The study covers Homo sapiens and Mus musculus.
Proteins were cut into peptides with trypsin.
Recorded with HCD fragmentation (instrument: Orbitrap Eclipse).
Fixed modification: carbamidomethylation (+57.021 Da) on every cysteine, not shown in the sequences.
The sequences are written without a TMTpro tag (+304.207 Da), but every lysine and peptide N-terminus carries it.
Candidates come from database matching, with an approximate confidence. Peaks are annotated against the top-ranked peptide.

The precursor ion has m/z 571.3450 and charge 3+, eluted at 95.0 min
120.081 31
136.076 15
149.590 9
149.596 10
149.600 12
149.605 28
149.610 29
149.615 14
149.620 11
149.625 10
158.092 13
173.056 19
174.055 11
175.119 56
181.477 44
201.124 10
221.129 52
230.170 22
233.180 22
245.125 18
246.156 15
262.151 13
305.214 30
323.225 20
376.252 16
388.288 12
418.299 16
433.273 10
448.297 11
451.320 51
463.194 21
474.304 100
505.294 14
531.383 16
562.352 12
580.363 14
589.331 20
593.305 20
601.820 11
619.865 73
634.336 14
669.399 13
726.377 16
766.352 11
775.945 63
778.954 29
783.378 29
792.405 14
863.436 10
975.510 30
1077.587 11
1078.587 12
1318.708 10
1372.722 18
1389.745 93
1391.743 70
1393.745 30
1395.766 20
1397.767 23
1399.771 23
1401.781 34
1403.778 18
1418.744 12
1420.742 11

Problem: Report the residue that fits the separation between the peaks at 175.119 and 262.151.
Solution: Gap of 87.032 observed, consistent with residue mass 87.032 for serine (S).

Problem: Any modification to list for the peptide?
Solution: No, nothing to report.

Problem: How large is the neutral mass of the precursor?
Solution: The calculation (m/z − 1.00728) × 3 returns 1711.013 Da.

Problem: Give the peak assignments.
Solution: {"y1": 175.119, "y2": 262.151, "y4": 474.304, "y5": 589.331, "y9": 975.510, "b3^2": 448.297, "b5^2": 562.352, "b6^2": 619.865, "b7^2": 669.399, "y1-NH3": 158.092, "y2-NH3": 245.125, "intact tag": 305.214}

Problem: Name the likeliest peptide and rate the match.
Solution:
* KGTVEDVISR - 99%